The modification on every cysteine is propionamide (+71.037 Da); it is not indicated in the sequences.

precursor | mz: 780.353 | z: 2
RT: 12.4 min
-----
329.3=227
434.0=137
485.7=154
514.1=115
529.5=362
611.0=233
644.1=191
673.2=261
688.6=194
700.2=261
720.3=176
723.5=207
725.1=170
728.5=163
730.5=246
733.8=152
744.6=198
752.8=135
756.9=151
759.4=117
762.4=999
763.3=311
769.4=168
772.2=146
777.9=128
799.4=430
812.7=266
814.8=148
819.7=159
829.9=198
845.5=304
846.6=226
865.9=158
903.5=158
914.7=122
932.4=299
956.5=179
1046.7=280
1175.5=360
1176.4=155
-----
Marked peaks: 329.3 = y3; 529.5 = y5; 673.2 = y7; 730.5 = y8; 845.5 = y9; 932.4 = y10; 1046.7 = y11; 1175.5 = y12; 688.6 = y14(2+); 514.1 = b5; 956.5 = b10-H2O; 1176.4 = y12 M+1
Possible sequences:
1. LAEAENSDGSGAEGPR, probability 0.99
Mods: none | Calculated monoisotopic mass: 1558.6859 Da | Share of listed intensity explained: 33% | Cleavages seen: 9 of 15 | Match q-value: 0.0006 | From protein: Chaperone protein ClpB (clpB, A0ABQ0EA23) | Protein positions: 518-533 | Organism: Desulfovibrio falkowii

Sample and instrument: The material is from Desulfovibrio falkowii. Experimental condition: strain: G11 (DSM 7057); material: cells; medium: heterotrophic (acetate/H2/CO2/sulphate); time: late exponential phase. Enzyme used for proteolysis: trypsin. Tandem mass spectra were obtained on LTQ Orbitrap by means of CID fragmentation. Fragment tolerance: 0.5 m/z.